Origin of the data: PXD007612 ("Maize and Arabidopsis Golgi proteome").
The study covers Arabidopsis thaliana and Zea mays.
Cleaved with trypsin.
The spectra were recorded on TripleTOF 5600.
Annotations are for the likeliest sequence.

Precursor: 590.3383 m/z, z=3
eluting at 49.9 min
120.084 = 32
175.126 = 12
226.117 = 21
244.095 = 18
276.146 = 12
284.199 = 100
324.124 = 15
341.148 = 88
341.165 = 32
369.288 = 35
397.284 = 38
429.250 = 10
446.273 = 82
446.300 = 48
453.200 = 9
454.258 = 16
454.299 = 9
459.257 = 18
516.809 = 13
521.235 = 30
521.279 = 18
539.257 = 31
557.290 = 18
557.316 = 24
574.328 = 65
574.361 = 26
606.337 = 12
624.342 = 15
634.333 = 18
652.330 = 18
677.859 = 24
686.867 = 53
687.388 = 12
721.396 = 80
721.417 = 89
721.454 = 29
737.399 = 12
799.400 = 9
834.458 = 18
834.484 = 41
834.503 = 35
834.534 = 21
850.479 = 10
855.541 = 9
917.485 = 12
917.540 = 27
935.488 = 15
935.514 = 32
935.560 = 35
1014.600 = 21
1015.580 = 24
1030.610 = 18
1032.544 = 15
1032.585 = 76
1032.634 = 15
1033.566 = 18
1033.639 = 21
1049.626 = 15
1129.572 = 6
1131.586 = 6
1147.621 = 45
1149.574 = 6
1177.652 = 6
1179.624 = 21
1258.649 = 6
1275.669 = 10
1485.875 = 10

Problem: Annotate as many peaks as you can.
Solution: internal-PQ = 226.117, internal-QD = 244.095, b3 = 284.199, internal-PQD = 341.148, a4 = 369.288, b4 = 397.284, y4-NH3 = 429.250, y4 = 446.273, y8-H2O 2+ = 459.257, y9 2+ = 516.809, y5-NH3 = 557.316, y5 = 574.328, internal-PQDPTL = 652.330, y12-H2O 2+ = 677.859, y12 2+ = 686.867, y6 = 721.396, b7 = 737.399, b8 = 834.484, b9-H2O = 917.485, y8-H2O = 917.540, b9 = 935.514, y9-H2O = 1014.600, y9-NH3 = 1015.580, b10-H2O = 1030.610, y9 = 1032.585, y10-H2O = 1129.572, y10 = 1147.621, b11-H2O = 1177.652, y11-NH3 = 1258.649, y11 = 1275.669

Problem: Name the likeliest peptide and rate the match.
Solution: LGIIPQDPTLFQGTIR
Estimated probability: 99%